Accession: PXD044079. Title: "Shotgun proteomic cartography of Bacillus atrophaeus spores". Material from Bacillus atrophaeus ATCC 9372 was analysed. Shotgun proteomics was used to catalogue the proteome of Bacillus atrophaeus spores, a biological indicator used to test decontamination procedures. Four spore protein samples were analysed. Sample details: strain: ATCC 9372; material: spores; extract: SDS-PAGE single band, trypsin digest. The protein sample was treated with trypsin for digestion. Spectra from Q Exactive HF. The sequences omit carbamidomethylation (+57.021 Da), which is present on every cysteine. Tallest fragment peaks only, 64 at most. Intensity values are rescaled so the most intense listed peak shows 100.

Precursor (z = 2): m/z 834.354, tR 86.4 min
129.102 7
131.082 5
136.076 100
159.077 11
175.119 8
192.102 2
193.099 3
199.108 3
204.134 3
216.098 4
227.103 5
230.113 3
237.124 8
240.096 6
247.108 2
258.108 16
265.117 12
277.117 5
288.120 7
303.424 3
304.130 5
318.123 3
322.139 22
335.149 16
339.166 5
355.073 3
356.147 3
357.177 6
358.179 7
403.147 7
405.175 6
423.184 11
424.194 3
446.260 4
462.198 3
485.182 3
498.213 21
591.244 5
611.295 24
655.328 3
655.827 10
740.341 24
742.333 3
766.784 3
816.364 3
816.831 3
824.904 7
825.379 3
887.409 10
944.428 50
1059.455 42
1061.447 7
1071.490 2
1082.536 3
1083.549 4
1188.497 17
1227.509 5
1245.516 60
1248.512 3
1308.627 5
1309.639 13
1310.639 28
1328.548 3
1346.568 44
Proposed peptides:
#1 TGYTGEDGFELYCR	0.99
Elemental formula: C72H102N18O26S
Matched intensity: 74%
Bonds covered: 12 of 13
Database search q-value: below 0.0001
Species: Bacillus atrophaeus
Neutral mass: 1666.693 Da
Fragment matches: 131.082 (a2); 136.076 (imm(Y)); 159.077 (b2); 175.119 (y1); 237.124 (int YT-CO); 247.108 (int YT-H2O); 265.117 (int YT); 277.117 (int FE); 288.120 (int TGE); 304.130 (b3-H2O); 318.123 (y2-NH3); 322.139 (b3); 335.149 (y2); 403.147 (int TGED); 405.175 (b4-H2O); 423.184 (b4); 462.198 (b5-H2O); 498.213 (y3); 591.244 (b6-H2O); 611.295 (y4); 740.341 (y5); 887.409 (y6); 944.428 (y7); 1059.455 (y8); 1188.497 (y9); 1227.509 (y10-H2O); 1245.516 (y10); 1328.548 (y11-H2O); 1346.568 (y11)